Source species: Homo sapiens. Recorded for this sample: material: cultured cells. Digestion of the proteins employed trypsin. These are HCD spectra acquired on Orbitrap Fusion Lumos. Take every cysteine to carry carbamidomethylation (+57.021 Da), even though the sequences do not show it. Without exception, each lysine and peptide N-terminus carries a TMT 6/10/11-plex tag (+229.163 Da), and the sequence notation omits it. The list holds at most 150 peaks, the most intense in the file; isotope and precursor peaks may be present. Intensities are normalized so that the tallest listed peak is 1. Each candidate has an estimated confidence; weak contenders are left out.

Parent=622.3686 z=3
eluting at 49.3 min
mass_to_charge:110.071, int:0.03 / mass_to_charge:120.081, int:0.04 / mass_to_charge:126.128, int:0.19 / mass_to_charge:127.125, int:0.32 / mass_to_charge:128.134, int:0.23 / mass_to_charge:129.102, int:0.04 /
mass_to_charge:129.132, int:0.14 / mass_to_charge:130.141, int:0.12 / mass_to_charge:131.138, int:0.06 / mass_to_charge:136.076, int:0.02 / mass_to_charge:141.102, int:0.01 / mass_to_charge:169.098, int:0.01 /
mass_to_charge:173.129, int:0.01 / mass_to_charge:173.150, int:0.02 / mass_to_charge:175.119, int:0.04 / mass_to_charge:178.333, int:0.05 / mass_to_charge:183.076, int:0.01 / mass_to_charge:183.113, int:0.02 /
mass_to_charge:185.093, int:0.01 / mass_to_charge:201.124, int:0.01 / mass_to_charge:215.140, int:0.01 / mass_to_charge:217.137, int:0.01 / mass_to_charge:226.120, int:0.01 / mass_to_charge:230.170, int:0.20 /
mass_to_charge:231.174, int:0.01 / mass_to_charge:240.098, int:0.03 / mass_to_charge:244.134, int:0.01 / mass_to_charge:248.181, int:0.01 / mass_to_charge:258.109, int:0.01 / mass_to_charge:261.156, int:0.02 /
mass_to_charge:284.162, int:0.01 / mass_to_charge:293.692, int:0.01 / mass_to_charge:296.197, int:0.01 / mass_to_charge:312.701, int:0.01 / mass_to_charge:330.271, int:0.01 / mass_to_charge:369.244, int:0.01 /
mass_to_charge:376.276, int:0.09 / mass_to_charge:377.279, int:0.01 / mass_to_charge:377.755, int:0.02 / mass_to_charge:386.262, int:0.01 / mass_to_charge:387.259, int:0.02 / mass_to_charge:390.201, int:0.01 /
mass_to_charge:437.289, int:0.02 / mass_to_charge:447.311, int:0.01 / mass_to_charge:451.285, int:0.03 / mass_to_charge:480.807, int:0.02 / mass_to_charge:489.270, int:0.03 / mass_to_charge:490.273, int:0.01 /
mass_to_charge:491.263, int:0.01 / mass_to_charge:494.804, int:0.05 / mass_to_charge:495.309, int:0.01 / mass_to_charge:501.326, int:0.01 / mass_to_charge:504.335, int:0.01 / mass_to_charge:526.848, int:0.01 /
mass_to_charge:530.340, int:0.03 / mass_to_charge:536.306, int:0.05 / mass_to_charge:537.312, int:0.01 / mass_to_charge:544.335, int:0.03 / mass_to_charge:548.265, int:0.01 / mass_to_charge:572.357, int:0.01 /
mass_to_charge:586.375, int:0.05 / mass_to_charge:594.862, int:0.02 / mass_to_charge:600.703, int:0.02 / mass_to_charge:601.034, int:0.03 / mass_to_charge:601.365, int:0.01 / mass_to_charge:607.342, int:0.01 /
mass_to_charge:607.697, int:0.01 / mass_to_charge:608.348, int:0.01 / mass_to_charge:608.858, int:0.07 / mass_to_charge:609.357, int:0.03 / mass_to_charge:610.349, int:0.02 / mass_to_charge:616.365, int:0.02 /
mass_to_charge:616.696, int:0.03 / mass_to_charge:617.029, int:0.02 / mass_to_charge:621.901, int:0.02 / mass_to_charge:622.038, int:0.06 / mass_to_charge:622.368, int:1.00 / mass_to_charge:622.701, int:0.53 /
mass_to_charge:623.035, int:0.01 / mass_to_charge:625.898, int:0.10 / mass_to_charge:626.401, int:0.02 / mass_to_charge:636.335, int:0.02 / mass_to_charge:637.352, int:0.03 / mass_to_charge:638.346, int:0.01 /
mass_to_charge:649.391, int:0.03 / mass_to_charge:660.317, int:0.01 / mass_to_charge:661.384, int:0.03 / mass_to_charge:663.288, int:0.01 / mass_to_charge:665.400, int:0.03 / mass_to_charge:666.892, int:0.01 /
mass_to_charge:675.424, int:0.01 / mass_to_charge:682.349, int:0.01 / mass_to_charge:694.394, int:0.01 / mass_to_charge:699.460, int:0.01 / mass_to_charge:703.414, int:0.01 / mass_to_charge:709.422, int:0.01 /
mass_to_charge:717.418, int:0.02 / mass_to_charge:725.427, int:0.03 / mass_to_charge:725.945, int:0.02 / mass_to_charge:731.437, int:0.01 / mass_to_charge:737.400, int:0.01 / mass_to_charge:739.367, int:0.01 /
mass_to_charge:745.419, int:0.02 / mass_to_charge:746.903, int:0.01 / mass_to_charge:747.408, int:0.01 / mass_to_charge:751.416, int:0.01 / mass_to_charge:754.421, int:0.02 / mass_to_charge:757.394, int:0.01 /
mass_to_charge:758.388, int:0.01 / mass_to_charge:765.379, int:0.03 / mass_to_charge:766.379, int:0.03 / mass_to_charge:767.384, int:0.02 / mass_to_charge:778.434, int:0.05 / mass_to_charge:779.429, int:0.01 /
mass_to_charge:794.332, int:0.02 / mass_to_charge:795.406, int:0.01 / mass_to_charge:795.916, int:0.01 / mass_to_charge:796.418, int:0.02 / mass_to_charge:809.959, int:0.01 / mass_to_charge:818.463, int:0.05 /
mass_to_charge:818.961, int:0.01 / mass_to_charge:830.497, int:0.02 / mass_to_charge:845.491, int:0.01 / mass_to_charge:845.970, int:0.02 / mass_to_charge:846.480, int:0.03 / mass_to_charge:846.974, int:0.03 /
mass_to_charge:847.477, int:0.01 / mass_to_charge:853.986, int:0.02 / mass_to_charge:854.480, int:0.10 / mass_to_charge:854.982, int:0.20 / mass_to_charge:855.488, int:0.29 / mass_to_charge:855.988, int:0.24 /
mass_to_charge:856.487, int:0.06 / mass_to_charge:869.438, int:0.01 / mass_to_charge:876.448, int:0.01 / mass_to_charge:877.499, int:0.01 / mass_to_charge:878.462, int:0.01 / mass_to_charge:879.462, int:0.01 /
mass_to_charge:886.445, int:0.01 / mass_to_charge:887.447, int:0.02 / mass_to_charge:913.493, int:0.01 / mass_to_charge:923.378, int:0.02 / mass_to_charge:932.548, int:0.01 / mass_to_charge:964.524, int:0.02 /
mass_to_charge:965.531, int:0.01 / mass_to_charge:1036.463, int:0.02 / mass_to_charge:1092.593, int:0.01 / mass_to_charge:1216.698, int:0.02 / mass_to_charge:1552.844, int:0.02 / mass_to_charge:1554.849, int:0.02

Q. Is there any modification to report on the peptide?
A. No, nothing to report.

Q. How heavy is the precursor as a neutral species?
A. 1864.084 Da, obtained as 3 × (m/z − 1.00728).

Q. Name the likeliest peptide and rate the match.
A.
- WKQSVELCK (confidence 99%)

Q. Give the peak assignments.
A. y1 (376.276); y2 (536.306); y3 (649.391); y4 (778.434); y5 (877.499); y6 (964.524); y7 (1092.593); y8^2 (725.427); b2^2 (387.259); b3^2 (451.285); b4^2 (494.804); b5^2 (544.335); b6 (1216.698); b6^2 (608.858); b7^2 (665.400); b8^2 (745.419); parent-18^3 (616.365); parent-17^3 (616.696); parent^3 (622.368); tag ion (230.170); tag reporter (126.128); tag reporter (127.125); tag reporter (128.134); tag reporter (129.132); tag reporter (130.141); tag reporter (131.138); tag ion M+1 (231.174); y1 M+1 (377.279); b4^2 M+1 (495.309); y2 M+1 (537.312); b6^2 M+1 (609.357); parent-17^3 M+1 (617.029); parent^3 M+1 (622.701); parent^3 M+2 (623.035); y6 M+1 (965.531)

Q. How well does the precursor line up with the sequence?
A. Calc. m/z 622.3689, error -0.5 ppm.